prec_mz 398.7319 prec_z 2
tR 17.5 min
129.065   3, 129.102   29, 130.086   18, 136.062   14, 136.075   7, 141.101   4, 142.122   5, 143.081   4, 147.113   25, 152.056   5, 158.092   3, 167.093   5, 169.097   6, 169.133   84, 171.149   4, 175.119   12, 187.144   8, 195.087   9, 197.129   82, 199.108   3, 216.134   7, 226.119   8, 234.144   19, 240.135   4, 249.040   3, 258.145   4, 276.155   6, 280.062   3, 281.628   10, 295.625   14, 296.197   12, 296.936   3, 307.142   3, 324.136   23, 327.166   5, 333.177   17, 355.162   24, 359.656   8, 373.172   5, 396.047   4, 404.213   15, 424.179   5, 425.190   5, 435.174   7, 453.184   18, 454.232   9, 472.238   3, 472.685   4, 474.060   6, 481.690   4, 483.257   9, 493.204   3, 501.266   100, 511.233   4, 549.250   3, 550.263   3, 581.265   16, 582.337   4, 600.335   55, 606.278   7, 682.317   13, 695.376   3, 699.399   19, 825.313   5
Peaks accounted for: 501.27 [y5] | 169.13 [a2] | 197.13 [b2] | 600.34 [y6] | 129.10 [y1-H2O] | 147.11 [y1] | 355.16 [internal-PAGE] | 699.40 [y7] | 130.09 [y1-NH3] | 333.18 [y3] | 404.21 [y4] | 296.20 [b3] | 483.26 [y5-H2O] | 226.12 [internal-PAG] | 169.10 [internal-PA] | 276.16 [y2] | 258.15 [y2-H2O] | 141.10 [internal-PA-CO] | 129.07 [internal-AG]
Leading candidate: PVVPAGEK - 99%
Mods: none
Calculated mass: 795.4491 Da
Mass error: +0.2 ppm
Observed mass: 795.449 Da

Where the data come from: Proteolytic enzyme: trypsin. The peptide ions were fragmented by HCD; the mass spectrometer was Q Exactive HF.